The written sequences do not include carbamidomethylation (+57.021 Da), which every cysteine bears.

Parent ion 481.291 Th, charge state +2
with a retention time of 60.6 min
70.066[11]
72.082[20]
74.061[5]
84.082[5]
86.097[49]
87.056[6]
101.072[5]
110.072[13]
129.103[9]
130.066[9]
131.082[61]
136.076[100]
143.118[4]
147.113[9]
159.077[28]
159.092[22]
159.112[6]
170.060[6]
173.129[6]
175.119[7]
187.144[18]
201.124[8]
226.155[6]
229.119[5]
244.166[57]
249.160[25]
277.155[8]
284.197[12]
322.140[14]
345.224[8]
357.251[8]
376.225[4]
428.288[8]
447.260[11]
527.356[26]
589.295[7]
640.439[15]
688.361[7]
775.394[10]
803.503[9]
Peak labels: 147.113: y1 +K, 244.166: y2 +P, 357.251: y3 +L, 428.288: y4 +A, 527.356: y5 +V, 640.439: y6 +I, 803.503: y7 +Y, 159.077: b2 +SA, 322.140: b3 +Y, 129.103: y1-H2O, 226.155: y2-H2O, 131.082: a2, 249.160: YI-CO internal, 277.155: YI internal, 284.197: IVA internal, 376.225: YIV internal, 447.260: AYIV internal, 70.066: immonium P, 72.082: immonium V, 84.082: immonium K-NH3, 86.097: immonium L/I, 136.076: immonium Y
Ranking: {"SAYIVALPK": "99%"}
Mods: none | Molecular formula: C46H76N10O12 | Monoisotopic mass: 960.5644 Da | Protein: ADP/GDP-polyphosphate phosphotransferase (Pden_4500, A1BAM0) | Protein's organism: Paracoccus denitrificans | Order not shown by the fragments: S1-A2

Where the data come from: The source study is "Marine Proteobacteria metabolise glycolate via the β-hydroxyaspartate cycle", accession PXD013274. This one is from Paracoccus denitrificans PD1222. Sample details: strain: PD1222; material: cells; time: mid-exponential phase; extract: SDS lysate, tryptic peptides (SP3). Protease for the digest: trypsin. Spectrometer: Q Exactive.